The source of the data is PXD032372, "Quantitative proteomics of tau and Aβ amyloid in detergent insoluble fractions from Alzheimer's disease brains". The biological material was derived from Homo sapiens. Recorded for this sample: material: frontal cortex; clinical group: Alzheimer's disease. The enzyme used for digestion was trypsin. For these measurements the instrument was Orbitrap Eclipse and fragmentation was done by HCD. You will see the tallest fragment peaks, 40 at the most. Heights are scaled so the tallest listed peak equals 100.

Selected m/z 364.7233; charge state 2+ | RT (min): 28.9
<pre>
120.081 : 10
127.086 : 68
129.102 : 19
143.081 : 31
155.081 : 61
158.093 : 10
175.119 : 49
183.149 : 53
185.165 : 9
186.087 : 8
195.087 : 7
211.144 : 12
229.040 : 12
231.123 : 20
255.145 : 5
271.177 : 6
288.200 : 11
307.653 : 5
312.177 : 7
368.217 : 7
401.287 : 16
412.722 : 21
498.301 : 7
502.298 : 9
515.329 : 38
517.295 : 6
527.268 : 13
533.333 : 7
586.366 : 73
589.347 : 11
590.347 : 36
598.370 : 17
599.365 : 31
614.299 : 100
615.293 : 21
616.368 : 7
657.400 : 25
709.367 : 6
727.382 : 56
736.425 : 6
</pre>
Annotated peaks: 175.119 y(1) +R; 288.200 y(2) +I; 401.287 y(3) +I; 515.329 y(4) +N; 586.366 y(5) +A; 657.400 y(6) +A; 143.081 b(2) +AA; 158.093 y(1)-NH3; 271.177 y(2)-NH3; 498.301 y(4)-NH3
ID: AAANIIR
Estimated probability: 0.50
Other possibilities: AAANILR (0.50)
I/L variants: identical fragment masses.
Observed mass: 727.432 Da